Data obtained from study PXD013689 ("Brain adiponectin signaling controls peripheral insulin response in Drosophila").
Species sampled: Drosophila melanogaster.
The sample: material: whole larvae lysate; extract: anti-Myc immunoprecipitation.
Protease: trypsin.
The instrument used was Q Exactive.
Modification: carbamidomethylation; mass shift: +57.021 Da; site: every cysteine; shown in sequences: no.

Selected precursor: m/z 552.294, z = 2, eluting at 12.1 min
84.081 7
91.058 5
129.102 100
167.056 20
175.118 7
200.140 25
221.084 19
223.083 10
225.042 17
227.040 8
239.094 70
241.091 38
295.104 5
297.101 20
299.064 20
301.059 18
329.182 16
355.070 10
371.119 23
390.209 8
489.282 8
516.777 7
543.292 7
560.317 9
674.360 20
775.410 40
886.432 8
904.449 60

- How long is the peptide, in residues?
  10 amino acid residues.

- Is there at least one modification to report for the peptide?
  Negative.

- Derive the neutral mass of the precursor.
  1102.573 Da, where the mass equals 2 times (m/z − 1.00728).

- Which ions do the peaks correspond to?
  * 175.12 = y(1) +R
* 390.21 = y(3) +SQ
* 489.28 = y(4) +V
* 560.32 = y(5) +A
* 674.36 = y(6) +N
* 775.41 = y(7) +T
* 904.45 = y(8) +E
* 516.78 = y(9)++ +K
* 200.14 = b(2) +AK
* 329.18 = b(3) +E
* 886.43 = y(8)-H2O
* 543.29 = parent-H2O++
* 84.08 = imm K-NH3

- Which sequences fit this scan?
  AKETNAVSQR
Confidence in the match: high
Runners-up: none

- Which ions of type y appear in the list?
  y1, y3, y4, y5, y6, y7, y8 and y9.